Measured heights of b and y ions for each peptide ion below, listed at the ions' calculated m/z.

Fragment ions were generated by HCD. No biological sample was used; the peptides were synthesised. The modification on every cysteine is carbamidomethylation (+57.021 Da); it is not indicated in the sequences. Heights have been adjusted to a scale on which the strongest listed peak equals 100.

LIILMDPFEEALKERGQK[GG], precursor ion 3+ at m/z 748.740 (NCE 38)
> 1660.829; 3.0 y(13)
> 1545.802; 21.0 y(12)
> 1448.749; 9.0 y(11)
> 1301.681; 23.0 y(10)
> 1172.638; 34.0 y(9)
> 1043.596; 38.0 y(8)
> 1009.522; 6.0 y(16)++
> 972.559; 27.0 y(7)
> 952.980; 13.0 y(15)++
> 896.438; 18.0 y(14)++
> 859.474; 39.0 y(6)
> 830.918; 18.0 y(13)++
> 773.405; 100.0 y(12)++
> 731.379; 28.0 y(5)
> 724.878; 13.0 y(11)++
> 651.344; 7.0 y(10)++
> 602.337; 12.0 y(4)
> 586.823; 3.0 y(9)++
> 453.344; 3.0 b(4)
> 446.236; 4.0 y(3)
> 430.241; 2.0 y(6)++
> 340.259; 19.0 b(3)
> 261.156; 13.0 y(1)
> 227.175; 95.0 b(2)

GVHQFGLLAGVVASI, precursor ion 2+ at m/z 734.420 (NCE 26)
> 1336.737; 2.0 b(14)
> 1249.705; 15.0 b(13)
> 1178.668; 32.0 b(12)
> 1079.600; 59.0 b(11)
> 980.531; 36.0 b(10)
> 923.510; 23.0 b(9)
> 852.473; 19.0 b(8)
> 739.389; 13.0 b(7)
> 729.451; 2.0 y(8)
> 668.872; 16.0 b(14)++
> 626.305; 2.0 b(6)
> 625.356; 27.0 b(13)++
> 616.366; 6.0 y(7)
> 589.838; 68.0 b(12)++
> 569.283; 6.0 b(5)
> 545.329; 3.0 y(6)
> 540.303; 100.0 b(11)++
> 490.769; 38.0 b(10)++
> 488.308; 2.0 y(5)
> 462.259; 8.0 b(9)++
> 426.740; 2.0 b(8)++
> 422.215; 5.0 b(4)
> 389.239; 16.0 y(4)
> 294.156; 2.0 b(3)
> 290.171; 30.0 y(3)
> 219.134; 48.0 y(2)
> 132.102; 12.0 y(1)

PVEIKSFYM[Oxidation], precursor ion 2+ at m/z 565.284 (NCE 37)
> 1032.507; 14.0 y(8)
> 964.514; 1.0 b(8)
> 933.439; 31.0 y(7)
> 804.396; 25.0 y(6)
> 801.451; 3.0 b(7)
> 691.312; 42.0 y(5)
> 654.382; 6.0 b(6)
> 567.350; 4.0 b(5)
> 563.217; 14.0 y(4)
> 476.185; 11.0 y(3)
> 467.223; 4.0 y(7)++
> 439.255; 16.0 b(4)
> 401.229; 2.0 b(7)++
> 329.117; 80.0 y(2)
> 326.171; 78.0 b(3)
> 197.128; 85.0 b(2)
> 166.053; 100.0 y(1)

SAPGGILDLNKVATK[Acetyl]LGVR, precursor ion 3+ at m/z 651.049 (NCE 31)
> 1355.801; 1.8 y(12)
> 1240.774; 1.8 y(11)
> 1127.690; 9.1 y(10)
> 1013.647; 10.9 y(9)
> 897.036; 67.3 y(17)++
> 885.552; 41.8 y(8)
> 848.509; 100.0 y(16)++
> 819.999; 40.0 y(15)++
> 791.488; 3.6 y(14)++
> 786.483; 78.2 y(7)
> 734.946; 56.4 y(13)++
> 715.446; 27.3 y(6)
> 678.404; 29.1 y(12)++
> 620.890; 16.4 y(11)++
> 614.398; 7.3 y(5)
> 564.348; 9.1 y(10)++
> 507.327; 10.9 y(9)++
> 444.293; 12.7 y(4)
> 331.209; 12.7 y(3)
> 175.119; 3.6 y(1)
> 159.076; 9.1 b(2)

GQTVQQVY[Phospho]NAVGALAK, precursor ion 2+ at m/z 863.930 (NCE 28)
> 1541.772; 9.0 y(14)
> 1509.710; 2.0 b(14)
> 1440.725; 15.0 y(13)
> 1396.626; 4.0 b(13)
> 1341.656; 19.0 y(12)
> 1268.567; 4.0 b(11)
> 1213.598; 24.0 y(11)
> 1169.499; 6.0 b(10)
> 1085.539; 80.0 y(10)
> 986.471; 100.0 y(9)
> 984.419; 6.0 b(8)
> 771.390; 11.0 y(14)++
> 743.441; 26.0 y(8)
> 741.389; 10.0 b(7)
> 720.866; 12.0 y(13)++
> 671.332; 36.0 y(12)++
> 642.321; 12.0 b(6)
> 629.398; 17.0 y(7)
> 607.302; 15.0 y(11)++
> 558.361; 30.0 y(6)
> 543.273; 12.0 y(10)++
> 514.262; 12.0 b(5)
> 459.293; 82.0 y(5)
> 402.271; 12.0 y(4)
> 386.203; 21.0 b(4)
> 331.234; 28.0 y(3)
> 287.135; 61.0 b(3)
> 218.150; 29.0 y(2)
> 186.087; 36.0 b(2)
> 147.113; 14.0 y(1)

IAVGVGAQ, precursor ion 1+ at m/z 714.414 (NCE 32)
> 601.330; 4.0 y(7)
> 568.345; 8.0 b(7)
> 530.293; 37.0 y(6)
> 497.308; 8.0 b(6)
> 440.287; 15.0 b(5)
> 431.225; 41.0 y(5)
> 374.203; 31.0 y(4)
> 341.218; 100.0 b(4)
> 284.197; 11.0 b(3)
> 275.135; 42.0 y(3)
> 218.114; 27.0 y(2)
> 185.128; 27.0 b(2)
> 147.076; 87.0 y(1)

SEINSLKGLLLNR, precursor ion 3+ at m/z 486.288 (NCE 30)
> 1127.690; 4.0 y(10)
> 942.525; 4.0 b(9)
> 829.441; 5.0 b(8)
> 685.436; 100.0 y(6)
> 628.414; 13.0 y(5)
> 620.890; 22.0 y(11)++
> 564.348; 29.0 y(10)++
> 515.330; 75.0 y(4)
> 507.327; 6.0 y(9)++
> 407.269; 6.0 y(7)++
> 402.246; 68.0 y(3)
> 330.166; 7.0 b(3)
> 289.162; 22.0 y(2)
> 258.169; 5.0 y(4)++
> 217.082; 84.0 b(2)
> 175.119; 15.0 y(1)

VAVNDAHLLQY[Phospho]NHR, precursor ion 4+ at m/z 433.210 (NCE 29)
> 1023.477; 21.0 y(7)
> 910.393; 32.0 y(6)
> 797.309; 17.0 y(5)
> 730.825; 100.0 y(11)++
> 673.804; 25.0 y(10)++
> 669.250; 14.0 y(4)
> 616.290; 26.0 y(9)++
> 580.772; 23.0 y(8)++
> 520.575; 8.0 y(12)+++
> 512.242; 3.0 y(7)++
> 487.553; 4.0 y(11)+++
> 455.700; 4.0 y(6)++
> 426.221; 2.0 y(3)
> 387.517; 4.0 y(8)+++
> 312.178; 4.0 y(2)
> 175.119; 16.0 y(1)
> 171.113; 29.0 b(2)